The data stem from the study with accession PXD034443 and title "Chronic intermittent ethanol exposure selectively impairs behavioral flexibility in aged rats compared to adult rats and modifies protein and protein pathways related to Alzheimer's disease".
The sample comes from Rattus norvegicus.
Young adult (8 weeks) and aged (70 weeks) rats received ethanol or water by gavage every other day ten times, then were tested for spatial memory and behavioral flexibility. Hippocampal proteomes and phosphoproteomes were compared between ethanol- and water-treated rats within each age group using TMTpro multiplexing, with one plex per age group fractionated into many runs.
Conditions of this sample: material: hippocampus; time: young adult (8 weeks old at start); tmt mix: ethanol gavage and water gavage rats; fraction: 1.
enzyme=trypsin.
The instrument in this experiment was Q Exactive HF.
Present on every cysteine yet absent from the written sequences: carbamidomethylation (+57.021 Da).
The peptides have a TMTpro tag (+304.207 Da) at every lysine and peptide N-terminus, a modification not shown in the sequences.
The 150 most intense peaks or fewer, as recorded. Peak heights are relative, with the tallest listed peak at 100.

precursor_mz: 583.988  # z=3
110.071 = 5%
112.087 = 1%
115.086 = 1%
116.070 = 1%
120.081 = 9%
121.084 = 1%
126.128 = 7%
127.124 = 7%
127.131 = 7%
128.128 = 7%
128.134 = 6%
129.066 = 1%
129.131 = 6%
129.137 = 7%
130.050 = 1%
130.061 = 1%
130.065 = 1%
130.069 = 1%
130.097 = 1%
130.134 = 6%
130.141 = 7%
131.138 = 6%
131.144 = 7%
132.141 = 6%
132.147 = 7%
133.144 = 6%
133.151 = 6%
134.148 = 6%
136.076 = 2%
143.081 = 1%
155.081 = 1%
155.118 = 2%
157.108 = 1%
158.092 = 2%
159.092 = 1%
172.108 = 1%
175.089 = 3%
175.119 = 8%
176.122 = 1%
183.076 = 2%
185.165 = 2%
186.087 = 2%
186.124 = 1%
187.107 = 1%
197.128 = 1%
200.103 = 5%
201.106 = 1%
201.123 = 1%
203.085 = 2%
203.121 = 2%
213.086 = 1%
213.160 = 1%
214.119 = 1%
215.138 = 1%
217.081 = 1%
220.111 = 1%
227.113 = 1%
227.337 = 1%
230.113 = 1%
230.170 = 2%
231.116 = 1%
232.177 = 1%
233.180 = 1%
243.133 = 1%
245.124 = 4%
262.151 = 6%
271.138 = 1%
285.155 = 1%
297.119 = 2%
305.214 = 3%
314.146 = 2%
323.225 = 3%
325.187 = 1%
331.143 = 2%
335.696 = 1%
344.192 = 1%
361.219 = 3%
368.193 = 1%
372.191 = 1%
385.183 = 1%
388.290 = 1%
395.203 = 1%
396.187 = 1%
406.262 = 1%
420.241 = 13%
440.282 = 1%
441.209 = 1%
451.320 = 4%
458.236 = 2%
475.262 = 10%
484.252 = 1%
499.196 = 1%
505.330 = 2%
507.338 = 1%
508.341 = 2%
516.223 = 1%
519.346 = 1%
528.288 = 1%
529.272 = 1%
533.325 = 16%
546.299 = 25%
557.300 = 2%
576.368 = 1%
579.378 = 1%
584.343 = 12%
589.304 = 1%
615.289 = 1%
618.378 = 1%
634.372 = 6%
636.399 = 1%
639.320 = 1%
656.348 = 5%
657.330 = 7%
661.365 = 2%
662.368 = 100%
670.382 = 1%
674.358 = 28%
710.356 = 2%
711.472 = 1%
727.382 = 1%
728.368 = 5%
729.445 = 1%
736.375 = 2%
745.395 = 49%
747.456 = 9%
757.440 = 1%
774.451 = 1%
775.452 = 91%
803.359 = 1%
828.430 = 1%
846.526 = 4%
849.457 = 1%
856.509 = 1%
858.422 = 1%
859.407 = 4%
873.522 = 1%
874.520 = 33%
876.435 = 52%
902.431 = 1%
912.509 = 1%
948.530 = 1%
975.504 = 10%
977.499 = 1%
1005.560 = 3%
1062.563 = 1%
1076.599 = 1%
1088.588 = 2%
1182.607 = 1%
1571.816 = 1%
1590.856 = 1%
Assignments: R-NH3 immonium (112.087), reporter ion (126.128), reporter ion (127.124), reporter ion (127.131), reporter ion (128.128), reporter ion (128.134), reporter ion (129.131), reporter ion (129.137), reporter ion (130.134), reporter ion (130.141), reporter ion (131.138), reporter ion (131.144), reporter ion (132.141), reporter ion (132.147), reporter ion (133.144), reporter ion (133.151), reporter ion (134.148), y1-H2O (157.108), y1-NH3 (158.092), y3-H2O++ (172.108), internal MA-CO (175.089), y1 (175.119), y1 M+1 (176.122), internal LV-CO (185.165), internal AN (186.087), internal NV-CO (186.124), internal VS (187.107), internal AQ (200.103), internal AQ M+1 (201.106), internal MA (203.085), internal VM-CO (203.121), internal LV (213.160), internal NV (214.119), internal IE-CO (215.138), internal VM (231.116), internal IE (243.133), y2-NH3 (245.124), y2 (262.151), internal AQA (271.138), internal ANV (285.155), intact tag (305.214), internal QAN (314.146), internal MAQ (331.143), y3-NH3 (344.192), y3 (361.219), internal AQAN (385.183), b1 (420.241), y4-NH3 (458.236), y4 (475.262), a2 (505.330), y5-H2O (528.288), y5-NH3 (529.272), b2 (533.325), y5 (546.299), a3 (634.372), y6-H2O (656.348), y6-NH3 (657.330), b3 (662.368), y6 (674.358), y7-H2O (727.382), y7-NH3 (728.368), y7 (745.395), a4 (747.456), b4-H2O (757.440), b4 (775.452), a5 (846.526), b5-H2O (856.509), y8-H2O (858.422), y8-NH3 (859.407), b5 (874.520), y8 (876.435), y9 (975.504), b6 (1005.560), b7 (1076.599), y10 (1088.588)
Best match: DIELVMAQANVSR (prob. 99%)
Modified residues: only the fixed ones; Molecular formula: C68[13C]7H129N19[15N]2O24S; Monoisotopic mass: 1748.9416 Da; Explained intensity: 88%; Cleavages seen: 12 of 12